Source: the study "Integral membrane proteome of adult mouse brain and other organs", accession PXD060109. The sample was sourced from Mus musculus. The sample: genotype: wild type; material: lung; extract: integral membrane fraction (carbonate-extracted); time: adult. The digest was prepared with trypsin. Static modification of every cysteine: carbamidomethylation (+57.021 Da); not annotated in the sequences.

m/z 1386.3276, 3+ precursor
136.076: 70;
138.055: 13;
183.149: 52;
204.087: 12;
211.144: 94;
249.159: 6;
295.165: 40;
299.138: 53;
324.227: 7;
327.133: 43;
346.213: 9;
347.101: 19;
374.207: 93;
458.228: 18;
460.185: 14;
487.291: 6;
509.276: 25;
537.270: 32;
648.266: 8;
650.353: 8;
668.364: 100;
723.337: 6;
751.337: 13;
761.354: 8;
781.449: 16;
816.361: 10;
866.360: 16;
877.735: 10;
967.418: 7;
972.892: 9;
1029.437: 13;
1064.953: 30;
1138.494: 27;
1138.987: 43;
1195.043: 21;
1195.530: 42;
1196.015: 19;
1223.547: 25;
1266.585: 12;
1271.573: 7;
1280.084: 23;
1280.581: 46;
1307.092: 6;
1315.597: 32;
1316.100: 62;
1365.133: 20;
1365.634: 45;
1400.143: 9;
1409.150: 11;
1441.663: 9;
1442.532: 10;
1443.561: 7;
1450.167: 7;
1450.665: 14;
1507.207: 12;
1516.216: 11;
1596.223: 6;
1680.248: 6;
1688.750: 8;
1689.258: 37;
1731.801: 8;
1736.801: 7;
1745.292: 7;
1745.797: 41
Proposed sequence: LGQEEGHDTGSESDSSGRDLAFLGLAVSTLCGELPLYYI
Chance of being right: 90%
Theoretical neutral mass: 4155.9583 Da
Precursor mass error: +0.6 ppm
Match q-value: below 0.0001
Source protein: Surfactant protein C (Sftpc, P21841)
Protein positions: 155-193
Precursor neutral mass: 4155.961 Da
Fragment assignments: 295.165 is y2, 458.228 is y3, 668.364 is y5, 781.449 is y6, 751.337 is b7, 866.360 is b8, 967.418 is b9, 972.892 is b19++, 1029.437 is b20++, 1064.953 is b21++, 1138.494 is b22++, 1195.043 is b23++, 1223.547 is b24++, 1280.084 is b25++, 1315.597 is b26++, 1365.133 is b27++, 1688.750 is b33++, 1745.292 is b34++, 1271.573 is b25-NH3++, 1307.092 is b26-NH3++, 1400.143 is b28-NH3++, 1450.167 is b29-H2O++, 1450.665 is b29-NH3++, 1507.207 is b30-NH3++, 1680.248 is b33-NH3++, 1736.801 is b34-NH3++, 723.337 is a7, 324.227 is int(LPL), 347.101 is int(CGE), 374.207 is int(PLY), 460.185 is int(LCGE), 487.291 is int(LPLY), 537.270 is int(PLYY), 136.076 is Imm-Y, 1138.987 is b22++ M+1, 1280.581 is b25++ M+1, 1316.100 is b26++ M+1, 1365.634 is b27++ M+1